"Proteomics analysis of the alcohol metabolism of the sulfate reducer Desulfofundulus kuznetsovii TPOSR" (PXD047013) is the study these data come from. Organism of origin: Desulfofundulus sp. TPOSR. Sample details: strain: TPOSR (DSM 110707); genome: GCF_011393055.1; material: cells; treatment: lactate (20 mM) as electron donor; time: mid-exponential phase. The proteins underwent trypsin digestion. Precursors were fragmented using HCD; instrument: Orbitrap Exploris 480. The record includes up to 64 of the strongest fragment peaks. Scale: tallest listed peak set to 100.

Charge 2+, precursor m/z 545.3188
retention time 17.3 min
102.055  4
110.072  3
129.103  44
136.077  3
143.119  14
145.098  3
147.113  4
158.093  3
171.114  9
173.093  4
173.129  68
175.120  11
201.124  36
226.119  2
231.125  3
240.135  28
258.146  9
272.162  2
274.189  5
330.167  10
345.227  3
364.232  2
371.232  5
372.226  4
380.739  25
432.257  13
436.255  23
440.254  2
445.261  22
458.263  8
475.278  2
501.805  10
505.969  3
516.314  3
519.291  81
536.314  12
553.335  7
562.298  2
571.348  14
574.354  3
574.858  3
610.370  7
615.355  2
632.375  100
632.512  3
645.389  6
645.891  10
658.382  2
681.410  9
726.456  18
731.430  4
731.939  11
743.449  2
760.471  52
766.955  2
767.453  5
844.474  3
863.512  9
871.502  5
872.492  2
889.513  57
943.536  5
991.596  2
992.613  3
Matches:
* SLEKLSSGLR (prob. 99%)
Elemental formula: C46H84N14O16
Monoisotopic mass: 1088.6190 Da
Error: +3.7 ppm
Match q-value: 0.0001
Residues whose order the peaks leave open: G8-L9
Ions assigned: imm E at 102.055; y1-NH3 at 158.093; a2 at 173.129; y1 at 175.120; b2 at 201.124; internal-EK-H2O at 240.135; internal-EK at 258.146; b3 at 330.167; y3 at 345.227; internal-LEK at 371.232; y7-NH3 2+ at 372.226; y7 2+ at 380.739; y4 at 432.257; y8-H2O 2+ at 436.255; b4-H2O at 440.254; y8 2+ at 445.261; b4 at 458.263; y9 2+ at 501.805; y5 at 519.291; p-H2O 2+ at 536.314; b5-H2O at 553.335; b5 at 571.348; y6 at 632.375; b6 at 658.382; y7-NH3 at 743.449; y7 at 760.471; y8-H2O at 871.502; y8-NH3 at 872.492; y8 at 889.513
Probably mixed in: VATAAAGVKHPLLEVR, 3+, precursor 544.66. Ions: b2 at 171.114; b3 at 272.162; y2 at 274.189; y4 at 516.314; y6 at 726.456; y7 at 863.512